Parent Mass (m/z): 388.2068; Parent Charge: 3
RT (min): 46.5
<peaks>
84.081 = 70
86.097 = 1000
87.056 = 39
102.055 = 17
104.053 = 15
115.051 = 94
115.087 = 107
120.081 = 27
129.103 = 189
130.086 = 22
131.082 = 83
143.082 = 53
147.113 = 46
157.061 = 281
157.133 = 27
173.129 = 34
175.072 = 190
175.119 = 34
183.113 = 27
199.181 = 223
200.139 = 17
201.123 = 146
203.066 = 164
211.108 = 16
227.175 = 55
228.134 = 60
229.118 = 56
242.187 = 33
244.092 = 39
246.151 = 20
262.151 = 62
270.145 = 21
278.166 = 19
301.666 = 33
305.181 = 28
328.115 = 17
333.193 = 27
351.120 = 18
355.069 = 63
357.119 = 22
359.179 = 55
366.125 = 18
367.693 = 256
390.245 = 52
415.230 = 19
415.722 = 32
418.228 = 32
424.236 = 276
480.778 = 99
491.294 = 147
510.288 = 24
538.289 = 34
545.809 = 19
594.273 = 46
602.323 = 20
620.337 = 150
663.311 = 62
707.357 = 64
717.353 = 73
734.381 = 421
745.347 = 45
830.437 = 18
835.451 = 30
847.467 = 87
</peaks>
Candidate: SDIINETKSR
Match probability: 99%
Next best: none
Monoisotopic mass: 1161.5990 Da
Precursor error: -0.3 ppm
Bonds covered: 9 of 9
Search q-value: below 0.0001
Observed mass: 1161.599 Da
Order not fixed by the main ion series: none
Interpreted peaks: Imm-L/I at 86.097, y6 at 734.381, y7++ at 424.236, y6++ at 367.693, int II-CO at 199.181, a2 at 175.072, b2 at 203.066, y5 at 620.337, y4 at 491.294, int DI-CO at 201.123, y8++ at 480.778, y7 at 847.467, y6-NH3 at 717.353, Imm-K-NH3 at 84.081, y2 at 262.151, int IN at 228.134, int DI at 229.118, y6-NH3++ at 359.179, int II at 227.175, y3 at 390.245, Imm-N at 87.056, int NE at 244.092, y1 at 175.119, y9++ at 538.289, y5-H2O++ at 301.666, y7-NH3++ at 415.722, y4++ at 246.151, y5-H2O at 602.323, y7-H2O++ at 415.230, y7-NH3 at 830.437, int IN-CO at 200.139, Imm-E at 102.055

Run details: Organism(s): Staphylococcus aureus. Sample details: material: cytoplasmic proteins; method: label-free nanoLC-MS/MS. The sample was digested using trypsin.